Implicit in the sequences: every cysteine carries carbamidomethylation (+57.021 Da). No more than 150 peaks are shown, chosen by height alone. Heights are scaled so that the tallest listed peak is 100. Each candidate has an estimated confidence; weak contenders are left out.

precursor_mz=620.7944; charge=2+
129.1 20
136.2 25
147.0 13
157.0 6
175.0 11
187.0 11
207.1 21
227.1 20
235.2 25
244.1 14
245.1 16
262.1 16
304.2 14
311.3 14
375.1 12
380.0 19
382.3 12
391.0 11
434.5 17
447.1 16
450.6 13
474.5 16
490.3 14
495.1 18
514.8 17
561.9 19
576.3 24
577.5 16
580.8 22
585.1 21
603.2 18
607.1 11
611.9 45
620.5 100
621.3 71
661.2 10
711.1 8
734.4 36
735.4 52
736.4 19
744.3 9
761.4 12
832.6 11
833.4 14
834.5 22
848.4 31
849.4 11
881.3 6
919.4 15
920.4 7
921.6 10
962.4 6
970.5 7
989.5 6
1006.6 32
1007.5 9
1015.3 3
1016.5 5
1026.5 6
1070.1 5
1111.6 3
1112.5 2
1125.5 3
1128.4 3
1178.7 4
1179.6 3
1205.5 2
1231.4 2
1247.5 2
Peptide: AYSALTNEESR
ID confidence: 99%
Calculated monoisotopic mass: 1239.5731 Da
Explained intensity: 36%
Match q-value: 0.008
Organism: Danio rerio
Observed mass: 1239.574 Da
What each peak is: 175.0 = y1, 262.1 = y2, 391.0 = y3, 735.4 = y6, 848.4 = y7, 919.4 = y8, 1006.6 = y9, 235.2 = b2, 157.0 = y1-H2O, 244.1 = y2-H2O, 989.5 = y9-NH3, 304.2 = b3-H2O, 375.1 = b4-H2O, 833.4 = b8-NH3, 962.4 = b9-NH3, 207.1 = a2, 611.9 = parent-H2O^2, 136.2 = Imm-Y, 736.4 = y6 M+1, 849.4 = y7 M+1, 920.4 = y8 M+1, 1007.5 = y9 M+1

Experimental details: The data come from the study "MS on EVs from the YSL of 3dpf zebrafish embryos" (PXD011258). organism=Danio rerio. Recorded for this sample: material: extracellular vesicles. Cleaved with trypsin. Acquisition: HCD on LTQ Orbitrap. Fragments were measured at unit resolution, so match them within 0.5 m/z.